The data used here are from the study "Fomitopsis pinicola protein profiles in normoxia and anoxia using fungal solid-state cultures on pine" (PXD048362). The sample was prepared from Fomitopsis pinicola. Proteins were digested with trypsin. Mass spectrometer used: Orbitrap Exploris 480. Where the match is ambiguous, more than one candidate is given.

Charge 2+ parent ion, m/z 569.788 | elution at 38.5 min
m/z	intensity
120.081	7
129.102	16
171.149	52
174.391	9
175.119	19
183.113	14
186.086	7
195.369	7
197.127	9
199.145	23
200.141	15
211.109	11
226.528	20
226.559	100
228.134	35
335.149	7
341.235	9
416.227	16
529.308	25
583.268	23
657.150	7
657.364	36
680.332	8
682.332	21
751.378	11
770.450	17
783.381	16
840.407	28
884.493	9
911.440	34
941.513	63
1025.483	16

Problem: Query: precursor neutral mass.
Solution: Neutral mass = 2 × (m/z − 1.00728) = 1137.561 Da.

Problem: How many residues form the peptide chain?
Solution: The peptide has 10 residues.

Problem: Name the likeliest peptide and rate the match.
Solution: LNAGTVTFC[Carbamidomethyl]R (prob. 99%)

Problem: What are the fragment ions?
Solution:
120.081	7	imm(F)
129.102	16	unassigned
171.149	52	unassigned
174.391	9	unassigned
175.119	19	y1
183.113	14	unassigned
186.086	7	unassigned
195.369	7	unassigned
197.127	9	unassigned
199.145	23	unassigned
200.141	15	a2
211.109	11	b2-17
226.528	20	unassigned
226.559	100	unassigned
228.134	35	b2
335.149	7	y2
341.235	9	unassigned
416.227	16	unassigned
529.308	25	unassigned
583.268	23	y4
657.150	7	unassigned
657.364	36	unassigned
680.332	8	unassigned
682.332	21	y5
751.378	11	unassigned
770.450	17	unassigned
783.381	16	y6
840.407	28	y7
884.493	9	unassigned
911.440	34	y8
941.513	63	unassigned
1025.483	16	y9
Likely also present: VVGNIQLSPGR/2 at m/z 570.33, with b2 199.145, y4 416.227, y5 529.308, y6 657.364, y7 770.450, y8 884.493, y9 941.513